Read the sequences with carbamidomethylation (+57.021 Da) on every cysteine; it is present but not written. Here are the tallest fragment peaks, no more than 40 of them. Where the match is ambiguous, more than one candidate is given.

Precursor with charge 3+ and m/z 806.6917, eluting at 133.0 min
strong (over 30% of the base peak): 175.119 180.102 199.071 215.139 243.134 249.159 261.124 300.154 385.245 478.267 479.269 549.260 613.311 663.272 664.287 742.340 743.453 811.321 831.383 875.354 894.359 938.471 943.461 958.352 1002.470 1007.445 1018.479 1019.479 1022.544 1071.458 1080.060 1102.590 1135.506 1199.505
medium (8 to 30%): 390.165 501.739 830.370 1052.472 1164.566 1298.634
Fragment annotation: y1+ +R = 175.119, y5+ = 613.311, y8+ +PYE = 1002.470, y8++ = 501.739, y8-CH4SO+ = 938.471, y10-CH4SO+ = 1164.566, b2-H2O+ = 199.071
First choice: ESVPDSPHEPDPEPYEPM(ox)PPR
Match confidence: tentative, 60%
Runners-up: -
Observed mass: 2417.053 Da

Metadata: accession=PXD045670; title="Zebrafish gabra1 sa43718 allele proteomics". The sample is from Danio rerio. The protein sample was treated with trypsin for digestion. What were the spectra measured on? Q Exactive.